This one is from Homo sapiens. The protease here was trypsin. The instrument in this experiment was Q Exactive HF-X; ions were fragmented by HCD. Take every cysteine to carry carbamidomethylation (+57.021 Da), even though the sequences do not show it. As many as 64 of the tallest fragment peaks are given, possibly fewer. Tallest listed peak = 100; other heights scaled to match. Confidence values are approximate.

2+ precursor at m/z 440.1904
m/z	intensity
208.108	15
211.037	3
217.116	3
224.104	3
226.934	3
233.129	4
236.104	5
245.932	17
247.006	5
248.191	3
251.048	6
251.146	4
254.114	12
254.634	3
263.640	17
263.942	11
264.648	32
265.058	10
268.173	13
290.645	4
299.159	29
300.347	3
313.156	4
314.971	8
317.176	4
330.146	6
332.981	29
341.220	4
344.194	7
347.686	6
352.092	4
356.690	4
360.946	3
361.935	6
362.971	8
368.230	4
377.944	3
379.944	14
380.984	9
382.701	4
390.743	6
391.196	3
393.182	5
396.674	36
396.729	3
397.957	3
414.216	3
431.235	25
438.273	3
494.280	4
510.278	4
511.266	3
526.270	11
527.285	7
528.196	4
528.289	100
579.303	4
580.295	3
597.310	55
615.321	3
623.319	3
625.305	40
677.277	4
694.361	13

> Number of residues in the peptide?
7 residues.

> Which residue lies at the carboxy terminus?
Arginine, symbol R.

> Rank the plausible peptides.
{"SPS[Phospho]PYSR[Label:13C(6)]": "near certain"}

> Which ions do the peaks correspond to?
  268.173 y2
  431.235 y3
  528.289 y4
  264.648 y4^2
  396.674 y6^2
  352.092 b3
  251.146 y2-NH3
  510.278 y4-H2O
  511.266 y4-NH3
  597.310 y5-H3PO4
  677.277 y5-H2O
  299.159 y5-H3PO4^2
  694.361 y6-H3PO4
  347.686 y6-H3PO4^2
  254.114 b3-H3PO4
  265.058 internal PS[Phospho]